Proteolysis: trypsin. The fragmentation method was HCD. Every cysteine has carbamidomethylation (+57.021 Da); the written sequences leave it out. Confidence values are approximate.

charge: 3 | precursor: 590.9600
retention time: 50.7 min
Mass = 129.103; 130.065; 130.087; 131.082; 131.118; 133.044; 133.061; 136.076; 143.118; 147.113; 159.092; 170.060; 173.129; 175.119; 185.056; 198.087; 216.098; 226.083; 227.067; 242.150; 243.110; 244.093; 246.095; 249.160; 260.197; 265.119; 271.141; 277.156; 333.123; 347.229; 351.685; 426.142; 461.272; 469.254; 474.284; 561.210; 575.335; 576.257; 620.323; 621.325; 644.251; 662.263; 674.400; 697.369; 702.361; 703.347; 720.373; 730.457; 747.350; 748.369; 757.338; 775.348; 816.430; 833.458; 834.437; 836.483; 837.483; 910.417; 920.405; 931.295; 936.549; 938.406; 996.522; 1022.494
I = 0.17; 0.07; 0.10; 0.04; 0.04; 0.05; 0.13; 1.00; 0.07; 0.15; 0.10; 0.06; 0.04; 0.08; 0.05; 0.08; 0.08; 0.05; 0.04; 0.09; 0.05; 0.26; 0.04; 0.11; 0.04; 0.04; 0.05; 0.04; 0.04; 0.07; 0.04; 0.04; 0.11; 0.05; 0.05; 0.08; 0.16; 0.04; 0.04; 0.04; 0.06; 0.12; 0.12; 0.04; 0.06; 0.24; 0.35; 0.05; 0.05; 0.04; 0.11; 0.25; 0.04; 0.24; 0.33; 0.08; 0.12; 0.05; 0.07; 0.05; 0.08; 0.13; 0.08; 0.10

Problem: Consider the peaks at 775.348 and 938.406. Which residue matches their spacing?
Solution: Peak-to-peak difference 163.058; matches tyrosine (Y), residue mass 163.063.

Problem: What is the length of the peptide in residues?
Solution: Length: 15 residues.

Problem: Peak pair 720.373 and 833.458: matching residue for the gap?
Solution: The interval measures 113.085 and matches leucine or isoleucine (L/I), residue mass 113.084.

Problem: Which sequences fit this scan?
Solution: DDSKN[Deamidated]TLYLQMNSLK
Probability: 99%
Lower-ranked matches: none in contention

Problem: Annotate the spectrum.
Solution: 129.103 is y1-H2O, 130.087 is y1-NH3, 136.076 is Y immonium, 147.113 is y1, 242.150 is int. LQ, 249.160 is int. LY-CO, 260.197 is y2, 277.156 is int. LY, 333.123 is int. MNS, 347.229 is y3, 351.685 is y6-H2O++, 461.272 is y4, 644.251 is b6-H2O, 662.263 is b6, 702.361 is y6-H2O, 703.347 is y6-NH3, 720.373 is y6, 747.350 is a7, 757.338 is b7-H2O, 775.348 is b7, 816.430 is y7-NH3, 833.458 is y7, 910.417 is a8, 920.405 is b8-H2O, 938.406 is b8, 996.522 is y8

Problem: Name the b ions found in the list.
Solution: b6, b7 and b8.

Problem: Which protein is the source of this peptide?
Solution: Immunoglobulin heavy variable 3-15 (IGHV3-15, A0A0B4J1V0), residues 94 to 108.

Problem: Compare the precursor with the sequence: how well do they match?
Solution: Computed m/z 590.9575, giving +4.3 ppm error.

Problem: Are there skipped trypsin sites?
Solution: Yes; the enzyme missed 1, after K4.